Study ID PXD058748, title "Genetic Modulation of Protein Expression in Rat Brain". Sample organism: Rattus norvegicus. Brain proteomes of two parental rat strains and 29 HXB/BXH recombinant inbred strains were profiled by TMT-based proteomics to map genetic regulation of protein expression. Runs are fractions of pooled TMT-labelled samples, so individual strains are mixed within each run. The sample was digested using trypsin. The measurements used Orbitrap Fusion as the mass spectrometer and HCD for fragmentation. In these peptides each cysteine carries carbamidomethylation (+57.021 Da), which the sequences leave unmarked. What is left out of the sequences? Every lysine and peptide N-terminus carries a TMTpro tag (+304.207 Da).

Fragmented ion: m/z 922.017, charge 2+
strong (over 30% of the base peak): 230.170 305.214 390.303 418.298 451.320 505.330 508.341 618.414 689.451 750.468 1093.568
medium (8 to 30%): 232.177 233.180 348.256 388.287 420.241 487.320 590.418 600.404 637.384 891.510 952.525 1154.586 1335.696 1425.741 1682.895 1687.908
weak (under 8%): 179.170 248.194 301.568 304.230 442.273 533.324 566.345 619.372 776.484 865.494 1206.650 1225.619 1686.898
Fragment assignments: 305.214 tag ion | 390.303 a1 | 418.298 b1 | 451.320 y1 | 487.320 b2-H2O | 505.330 b2 | 508.341 y2 | 590.418 a3 | 600.404 b3-H2O | 618.414 b3 | 619.372 y3-H2O | 637.384 y3 | 689.451 b4 | 750.468 y4 | 776.484 b5 | 865.494 y5 | 891.510 b6 | 952.525 y6 | 1093.568 b8 | 1154.586 y8 | 1206.650 b9 | 1225.619 y9 | 1335.696 b10 | 1425.741 y11
Candidate sequences: {"ISLASDSDLEGK": "99%"}
Mods: only the fixed ones | Intensity explained: 80% | Bonds covered: 11 of 11 | Species: Rattus norvegicus